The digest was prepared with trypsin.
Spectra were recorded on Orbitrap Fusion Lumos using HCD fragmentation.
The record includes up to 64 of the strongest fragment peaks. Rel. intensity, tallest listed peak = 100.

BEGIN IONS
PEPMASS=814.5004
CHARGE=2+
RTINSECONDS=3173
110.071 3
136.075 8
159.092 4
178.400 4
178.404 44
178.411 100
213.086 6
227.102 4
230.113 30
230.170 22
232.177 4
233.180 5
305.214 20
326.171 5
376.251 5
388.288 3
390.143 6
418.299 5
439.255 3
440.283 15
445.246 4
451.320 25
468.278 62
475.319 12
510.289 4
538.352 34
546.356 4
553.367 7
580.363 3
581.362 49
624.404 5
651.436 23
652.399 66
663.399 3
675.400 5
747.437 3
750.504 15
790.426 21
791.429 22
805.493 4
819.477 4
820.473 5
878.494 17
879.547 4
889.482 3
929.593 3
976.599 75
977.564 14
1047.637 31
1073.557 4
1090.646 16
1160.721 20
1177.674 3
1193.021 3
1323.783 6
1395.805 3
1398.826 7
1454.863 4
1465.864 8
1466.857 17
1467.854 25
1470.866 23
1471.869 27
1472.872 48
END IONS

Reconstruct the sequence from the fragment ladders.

A precursor at m/z 814.5004 with charge 2+ means a neutral mass of 1626.986 Da.

y ions: C-terminus first, starting mass water plus a proton (19.018):
y1 451.320: +432.302 = K(+304.21)
y2 538.352: +87.032 = S
y3 651.436: +113.084 = L/I
y4 750.504: +99.068 = V
y5 879.547: +129.043 = E
y6 976.599: +97.052 = P
y7 1047.637: +71.038 = A
y8 1160.721: +113.084 = L/I
From the last y ion to the whole peptide (MH+): 467.27 = Y with the terminal +304.21

b series from the N-terminal end, starting value H+ (1.007):
b1 468.278: +467.271 = Y with the terminal +304.21
b2 581.362: +113.084 = L/I
b3 652.399: +71.037 = A
b5 878.494: +226.095 = maybe E + P; order not shown
b6 977.564: +99.070 = V
b7 1090.646: +113.082 = L/I
b8 1177.674: +87.028 = S
Taking water and the last b ion from MH+ leaves 432.31 = K(+304.21)

With a calculated mass of 1626.984 Da, (+304.21)-YIAPEVLSK(+304.21) is the matched peptide. Note that the steps do not separate L from I.

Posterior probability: 99%
Fragment annotation:
136.08: immonium Y
227.10: internal-PE
305.21: whole tag
326.17: internal-PEV
439.26: internal-PEVL
451.32: y1
468.28: b1
538.35: y2
553.37: a2
581.36: b2
624.40: a3
651.44: y3
652.40: b3
750.50: y4
805.49: precursor-18^2
878.49: b5
879.55: y5
976.60: y6
977.56: b6
1047.64: y7
1090.65: b7
1160.72: y8
1177.67: b8